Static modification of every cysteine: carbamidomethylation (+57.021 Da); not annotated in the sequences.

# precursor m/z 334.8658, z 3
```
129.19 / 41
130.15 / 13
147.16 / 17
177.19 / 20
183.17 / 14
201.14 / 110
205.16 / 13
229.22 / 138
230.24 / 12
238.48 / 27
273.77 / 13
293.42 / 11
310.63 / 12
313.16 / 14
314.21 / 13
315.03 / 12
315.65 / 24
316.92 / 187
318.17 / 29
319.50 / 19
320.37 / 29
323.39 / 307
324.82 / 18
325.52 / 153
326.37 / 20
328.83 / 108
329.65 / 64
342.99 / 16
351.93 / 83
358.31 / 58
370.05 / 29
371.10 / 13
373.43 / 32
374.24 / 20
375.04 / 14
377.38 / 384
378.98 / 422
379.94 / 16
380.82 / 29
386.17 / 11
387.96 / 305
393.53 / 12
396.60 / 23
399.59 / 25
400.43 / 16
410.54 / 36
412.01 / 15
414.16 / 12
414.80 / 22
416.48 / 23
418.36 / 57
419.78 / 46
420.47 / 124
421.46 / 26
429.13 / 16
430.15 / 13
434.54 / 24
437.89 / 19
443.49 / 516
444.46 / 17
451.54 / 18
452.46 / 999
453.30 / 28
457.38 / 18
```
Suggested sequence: VEEVKGTIK [confident]
Modified residues: none
Formula: C44H79N11O15
Explained intensity: 37%
Cleavages seen: 4 of 8
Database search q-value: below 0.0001
Observed mass: 1001.576 Da
Order taken from the database: V4-K5, G6-K9
Fragment matches:
229.22: b2 or b4++
323.39: y6++
358.31: b3
387.96: y7++
418.36: y4
452.46: y8++

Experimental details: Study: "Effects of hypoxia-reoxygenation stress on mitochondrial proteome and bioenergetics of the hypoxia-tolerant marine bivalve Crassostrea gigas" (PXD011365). Species of origin: Magallana gigas. Experimental condition: material: gill mitochondria; extract: phosphoprotein-enriched mitochondrial proteins. The proteins had been digested by trypsin. Fragment tolerance: 0.5 m/z.